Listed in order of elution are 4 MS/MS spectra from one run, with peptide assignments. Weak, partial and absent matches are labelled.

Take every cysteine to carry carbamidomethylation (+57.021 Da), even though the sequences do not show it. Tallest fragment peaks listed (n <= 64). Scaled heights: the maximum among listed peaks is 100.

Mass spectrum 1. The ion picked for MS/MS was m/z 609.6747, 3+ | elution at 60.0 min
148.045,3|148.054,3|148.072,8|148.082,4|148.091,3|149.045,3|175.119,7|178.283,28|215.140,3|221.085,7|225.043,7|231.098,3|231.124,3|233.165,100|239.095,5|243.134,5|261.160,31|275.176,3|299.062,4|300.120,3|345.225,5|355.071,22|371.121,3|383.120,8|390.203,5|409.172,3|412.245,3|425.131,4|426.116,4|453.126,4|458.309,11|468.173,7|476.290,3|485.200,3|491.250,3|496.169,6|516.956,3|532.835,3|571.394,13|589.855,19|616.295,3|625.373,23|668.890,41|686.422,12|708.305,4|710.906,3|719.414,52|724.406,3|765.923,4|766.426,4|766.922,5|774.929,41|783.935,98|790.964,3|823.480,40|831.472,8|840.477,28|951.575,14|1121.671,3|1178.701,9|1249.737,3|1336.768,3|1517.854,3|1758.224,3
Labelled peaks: a2 at 233.165 | y15 2+ at 783.935 | y14 2+ at 719.414 | y13 2+ at 668.890 | y15-H2O 2+ at 774.929 | y7 at 823.480 | b2 at 261.160 | y16 2+ at 840.477 | y12 2+ at 625.373 | y11 2+ at 589.855 | y8 at 951.575 | y5 at 571.394 | y6 at 686.422 | y4 at 458.309 | y11 at 1178.701 | y16-H2O 2+ at 831.472 | y1 at 175.119 | y3 at 345.225 | b3 at 390.203 | LE internal at 243.134 | y12 at 1249.737 | b4 at 491.250 | y13 at 1336.768 | y10 at 1121.671 | y7 2+ at 412.245 | y8 2+ at 476.290 | y9 2+ at 532.835 | ET internal at 231.098 | y14-NH3 2+ at 710.906 | LE-CO internal at 215.140
Sequence: FLETSAGGLKHDIIGLR (99%)
Matched intensity: 76%

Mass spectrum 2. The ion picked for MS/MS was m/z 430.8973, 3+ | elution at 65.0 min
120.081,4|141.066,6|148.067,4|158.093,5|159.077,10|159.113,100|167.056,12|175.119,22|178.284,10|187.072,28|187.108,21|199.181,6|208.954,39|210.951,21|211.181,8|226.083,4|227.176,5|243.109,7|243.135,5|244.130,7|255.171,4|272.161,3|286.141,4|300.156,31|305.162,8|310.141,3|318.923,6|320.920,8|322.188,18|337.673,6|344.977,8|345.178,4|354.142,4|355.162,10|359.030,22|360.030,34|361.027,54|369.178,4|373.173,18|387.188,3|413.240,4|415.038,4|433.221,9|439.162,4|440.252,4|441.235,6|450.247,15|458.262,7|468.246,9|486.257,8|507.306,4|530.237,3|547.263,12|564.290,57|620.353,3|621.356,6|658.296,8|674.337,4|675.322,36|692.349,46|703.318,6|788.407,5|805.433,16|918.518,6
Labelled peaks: a2 at 159.113 | y4 at 564.290 | y5 at 692.349 | y5-NH3 at 675.322 | GEL internal at 300.156 | GE internal at 187.072 | y1 at 175.119 | b2 at 187.108 | y2 at 322.188 | b4 at 373.173 | y6 at 805.433 | y3 at 450.247 | y4-NH3 at 547.263 | b4-H2O at 355.162 | GE-CO internal at 159.077 | b5-H2O at 468.246 | y3-NH3 at 433.221 | y2-NH3 at 305.162 | b5 at 486.257 | QN internal at 243.109 | a5 at 458.262 | b3 at 244.130 | LL-CO internal at 199.181 | y7 at 918.518 | y6-NH3 at 788.407 | EL internal at 243.135 | LL internal at 227.176 | y1-NH3 at 158.093 | imm(F) at 120.081 | a4 at 345.178 | VGE internal at 286.141 | GELL internal at 413.240
Sequence: SVGELLQNQFR (99%)
Matched intensity: 63%

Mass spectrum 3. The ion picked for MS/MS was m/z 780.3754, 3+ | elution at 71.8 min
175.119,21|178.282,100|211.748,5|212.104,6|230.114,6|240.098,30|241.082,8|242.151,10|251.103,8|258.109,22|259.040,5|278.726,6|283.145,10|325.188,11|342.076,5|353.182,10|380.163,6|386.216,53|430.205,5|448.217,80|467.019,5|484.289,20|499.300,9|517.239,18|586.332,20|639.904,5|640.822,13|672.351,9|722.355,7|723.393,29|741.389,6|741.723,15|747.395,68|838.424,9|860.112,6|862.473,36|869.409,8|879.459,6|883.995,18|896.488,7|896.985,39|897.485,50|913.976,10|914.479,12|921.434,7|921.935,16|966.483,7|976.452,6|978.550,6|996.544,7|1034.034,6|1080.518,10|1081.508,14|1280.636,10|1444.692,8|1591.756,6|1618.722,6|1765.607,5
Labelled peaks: y3 at 386.216 | b2-H2O at 240.098 | y6 at 723.393 | b2 at 258.109 | y1 at 175.119 | y5 at 586.332 | y11 2+ at 640.822 | IPN internal at 325.188 | b3-H2O at 353.182 | y11 at 1280.636 | y9 at 1080.518 | y4 at 499.300 | b2-NH3 at 241.082 | y12 2+ at 722.355 | y16-NH3 2+ at 976.452 | a2 at 230.114
Sequence: EQIQSYFYSLDQNHSIPNR (99%)
Matched intensity: 28%

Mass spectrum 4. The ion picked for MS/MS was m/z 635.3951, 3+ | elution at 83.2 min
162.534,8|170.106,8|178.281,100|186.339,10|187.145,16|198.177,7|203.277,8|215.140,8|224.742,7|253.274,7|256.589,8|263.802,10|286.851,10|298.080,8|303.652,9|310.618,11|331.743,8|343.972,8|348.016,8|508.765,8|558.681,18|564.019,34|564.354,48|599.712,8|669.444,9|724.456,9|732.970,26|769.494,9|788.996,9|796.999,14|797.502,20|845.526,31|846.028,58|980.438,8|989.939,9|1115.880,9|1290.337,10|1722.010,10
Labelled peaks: y15 2+ 13C at 846.028 | y15 3+ 13C at 564.354 | y15 3+ at 564.019 | y15 2+ at 845.526 | y13 2+ at 732.970 | y14 2+ 13C at 797.502 | a2 at 187.145 | y14 2+ at 796.999 | y13-NH3 2+ at 724.456 | b2 at 215.140
Sequence: ITPQQLINIRPVIASIK (60%)

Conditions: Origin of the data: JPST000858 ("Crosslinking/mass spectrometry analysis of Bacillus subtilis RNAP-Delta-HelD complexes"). Crosslinking mass spectrometry was used to probe how binding of the delta subunit and HelD reshapes Bacillus subtilis RNA polymerase. RNAP purified from a helD/rpoE deletion strain was assembled alone, with delta, with HelD, or with both. Each complex was crosslinked with sulfo-SDA and analysed unfractionated and as size-exclusion fractions enriched for crosslinked peptides. Recorded for this sample: organism: Bacillus subtilis; material: purified RNA polymerase complex; genotype: RNAP from helD and rpoE (delta) deletion strain; treatment: HelD added; extract: unfractionated digest (10%). The protease used was trypsin. Recorded on Orbitrap Fusion Lumos.